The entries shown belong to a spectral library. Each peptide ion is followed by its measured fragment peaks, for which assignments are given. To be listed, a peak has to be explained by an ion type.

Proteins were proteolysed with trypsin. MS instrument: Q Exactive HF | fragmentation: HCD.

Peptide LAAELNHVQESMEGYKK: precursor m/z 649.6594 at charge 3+
136.076|9 Imm-Y
157.133|60 a2
185.128|65 b2
201.088|11 AE internal
495.285|13 y4
624.329|12 y5
725.340|13 y12(2+)
755.376|10 y6
781.883|19 y13(2+)
782.382|22 y13(2+) 13C
837.888|10 y14-NH3(2+)
842.406|11 y7
846.404|10 y14(2+)
873.417|17 y15-NH3(2+)
881.926|100 y15(2+)
917.445|49 y16(2+)
1099.507|25 y9
1198.561|25 y10
Match probability: 0.95

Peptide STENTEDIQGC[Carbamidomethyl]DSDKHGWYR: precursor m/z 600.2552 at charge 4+
171.075|18 b2-H2O
175.118|10 y1
189.086|18 b2
242.149|10 IQ internal
346.120|8 TED internal
423.718|9 y6(2+)
460.163|8 NTED internal
524.747|10 y8(2+)
581.280|39 y4
662.275|13 y10(2+)
690.787|100 y11(2+)
718.338|38 y5
745.813|17 y12-H2O(2+)
746.304|65 y12-NH3(2+)
754.817|22 y12(2+)
755.313|22 y12(2+) 13C
759.278|13 b7-H2O
777.286|20 b7
811.355|19 y13(2+)
846.426|12 y6
868.872|29 y14(2+)
933.400|14 y15(2+)
1048.476|8 y8
Match probability: 0.99

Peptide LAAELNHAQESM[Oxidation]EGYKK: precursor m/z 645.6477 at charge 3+
147.112|18 y1
157.133|65 a2
185.127|57 b2
639.625|21 prec-H2O(3+)
662.295|16 y11(2+)
719.315|12 y12(2+)
775.869|19 y13(2+)
840.379|27 y14(2+)
843.894|31 y15-CH4SO(2+)
858.398|14 y7
867.389|16 y15-NH3(2+)
875.899|100 y15(2+)
879.418|18 y16-CH4SO(2+)
879.914|24 y16-CH4SO(2+) 13C
911.411|49 y16(2+)
1186.526|16 y10
Match probability: 0.99

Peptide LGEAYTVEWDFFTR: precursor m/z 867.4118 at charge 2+
120.081|8 Imm-F
136.076|9 Imm-Y
143.118|4 a2
171.112|12 b2
175.119|7 y1
187.071|8 GE internal
201.087|11 EA internal
258.108|28 GEA internal
276.165|7 y2
300.154|25 b3
371.191|23 b4
570.308|19 y4
635.304|5 b6
685.324|16 y5
845.399|5 b8-H2O
858.902|5 prec-NH3(2+)
871.410|35 y6
1000.452|77 y7
1099.516|50 y8
1200.565|100 y9
1363.633|52 y10
1434.662|24 y11
Match probability: 0.99

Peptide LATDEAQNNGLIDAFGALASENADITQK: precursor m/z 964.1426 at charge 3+
275.169|7 y2
276.133|11 AFG internal
376.216|54 y3
391.160|10 DAFG internal
489.302|12 y4
604.326|14 y5
675.364|10 y6
729.333|15 b7
789.409|31 y7
843.382|11 b8
918.446|31 y8
957.422|8 b9
987.465|7 y9-H2O
1005.482|98 y9
1014.444|21 b10
1059.491|10 y10-NH3
1076.519|100 y10
1110.511|19 b11-NH3
1127.526|32 b11
1189.608|36 y11
1223.589|11 b12-NH3
1260.642|9 y12
1317.655|29 y13
1355.628|12 b13
1426.687|17 b14
Match probability: 0.99

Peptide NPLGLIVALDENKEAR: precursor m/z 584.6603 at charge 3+
171.112|17 LG internal
175.119|23 y1
184.107|17 a2
195.076|15 b2-NH3
199.179|23 LI-CO internal
212.102|31 b2
227.174|18 LI internal
246.156|43 y2
284.197|66 LGL internal
307.176|27 b3-H2O
308.158|48 b3-NH3
325.186|32 b3
365.181|28 b4-NH3
375.199|14 y3
487.748|15 y8(2+)
523.266|39 y9(2+)
572.800|50 y10(2+)
617.334|20 y5
629.343|62 y11(2+)
714.395|73 y13(2+)
746.376|41 y6
861.404|96 y7
974.485|64 y8
1045.522|100 y9
1144.597|55 y10
Match probability: 0.99